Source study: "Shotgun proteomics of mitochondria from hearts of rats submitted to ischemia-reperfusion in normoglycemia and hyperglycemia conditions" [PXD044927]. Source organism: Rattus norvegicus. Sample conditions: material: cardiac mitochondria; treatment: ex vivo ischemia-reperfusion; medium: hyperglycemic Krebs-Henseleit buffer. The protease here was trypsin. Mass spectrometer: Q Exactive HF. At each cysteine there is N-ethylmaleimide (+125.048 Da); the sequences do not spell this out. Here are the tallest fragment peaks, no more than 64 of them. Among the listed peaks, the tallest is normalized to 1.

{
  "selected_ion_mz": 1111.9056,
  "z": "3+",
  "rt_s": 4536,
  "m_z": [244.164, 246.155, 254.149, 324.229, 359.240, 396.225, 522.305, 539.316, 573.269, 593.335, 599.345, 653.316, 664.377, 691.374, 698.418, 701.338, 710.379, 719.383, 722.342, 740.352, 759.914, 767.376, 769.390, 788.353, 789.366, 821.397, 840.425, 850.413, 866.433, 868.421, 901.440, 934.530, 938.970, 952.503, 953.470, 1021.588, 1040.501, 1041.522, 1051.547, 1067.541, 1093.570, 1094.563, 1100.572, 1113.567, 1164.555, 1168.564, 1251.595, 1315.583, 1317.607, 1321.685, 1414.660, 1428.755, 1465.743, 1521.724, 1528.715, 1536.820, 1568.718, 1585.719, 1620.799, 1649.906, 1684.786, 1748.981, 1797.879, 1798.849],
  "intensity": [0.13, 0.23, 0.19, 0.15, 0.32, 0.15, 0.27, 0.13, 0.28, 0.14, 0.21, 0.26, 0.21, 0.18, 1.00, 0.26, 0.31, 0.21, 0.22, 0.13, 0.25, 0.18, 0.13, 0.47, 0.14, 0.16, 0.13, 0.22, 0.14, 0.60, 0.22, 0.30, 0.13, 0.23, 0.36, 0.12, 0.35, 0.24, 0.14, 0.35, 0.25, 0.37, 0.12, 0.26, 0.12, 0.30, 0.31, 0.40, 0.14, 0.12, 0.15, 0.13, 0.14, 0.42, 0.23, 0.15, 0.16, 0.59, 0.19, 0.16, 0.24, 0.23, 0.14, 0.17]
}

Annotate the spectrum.
y2 = 246.155; y3 = 359.240; b5-H2O = 396.225; y4 = 522.305; y5 = 593.335; b7 = 599.345; internal PPETID = 653.316; y6 = 664.377; b8 = 698.418; b15-H2O++ = 710.379; b15++ = 719.383; b16-H2O++ = 759.914; y8 = 866.433; y9 = 953.470; y10 = 1040.501; y11 = 1168.564; y12-CH4SO = 1251.595; y12 = 1315.583; y13 = 1414.660; y15-CH4SO = 1521.724; y14 = 1528.715; b16 = 1536.820; y15-NH3 = 1568.718; y15 = 1585.719; y16-CH4SO = 1620.799; b17 = 1649.906; y16 = 1684.786; b18 = 1748.981; y17 = 1797.879

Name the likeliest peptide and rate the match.
AALSAGKVPPETIDSVIVGNVM[Oxidation]QSSSDAAYLAR
Assignment confidence: 0.99